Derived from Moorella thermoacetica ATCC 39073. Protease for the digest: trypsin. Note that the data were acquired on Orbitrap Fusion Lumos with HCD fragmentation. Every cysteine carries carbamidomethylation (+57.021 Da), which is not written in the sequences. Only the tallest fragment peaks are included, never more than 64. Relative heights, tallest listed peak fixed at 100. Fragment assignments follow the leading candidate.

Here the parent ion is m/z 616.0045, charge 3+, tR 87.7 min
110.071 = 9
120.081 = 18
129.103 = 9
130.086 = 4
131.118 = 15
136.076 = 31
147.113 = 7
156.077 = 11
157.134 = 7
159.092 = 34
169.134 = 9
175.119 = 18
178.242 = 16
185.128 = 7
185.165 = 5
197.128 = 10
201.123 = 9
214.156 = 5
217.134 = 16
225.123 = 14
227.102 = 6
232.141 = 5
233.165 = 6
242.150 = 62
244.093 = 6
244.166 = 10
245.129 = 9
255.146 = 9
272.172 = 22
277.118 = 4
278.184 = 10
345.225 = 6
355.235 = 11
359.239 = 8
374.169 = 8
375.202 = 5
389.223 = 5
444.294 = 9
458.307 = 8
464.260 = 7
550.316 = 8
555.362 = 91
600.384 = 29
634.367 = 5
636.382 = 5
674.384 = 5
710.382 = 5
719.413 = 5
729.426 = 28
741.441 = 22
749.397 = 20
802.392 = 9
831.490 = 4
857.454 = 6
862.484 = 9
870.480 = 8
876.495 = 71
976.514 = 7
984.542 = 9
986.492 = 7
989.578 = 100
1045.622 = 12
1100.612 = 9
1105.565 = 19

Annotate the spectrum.
175.119 y1 +R; 359.239 y3 +IA; 458.307 y4 +V; 555.362 y5 +P; 278.184 y5^2; 741.441 y6 +W; 870.480 y7 +E; 984.542 y8 +N; 464.260 b5; 634.367 b7 +GL; 749.397 b8 +D; 375.202 b8^2; 862.484 b9 +L; 976.514 b10 +N; 1105.565 b11 +E; 110.071 imm. H; 159.092 imm. W

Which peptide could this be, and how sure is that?
IGHGVGLDLNEWPVIAR (99%)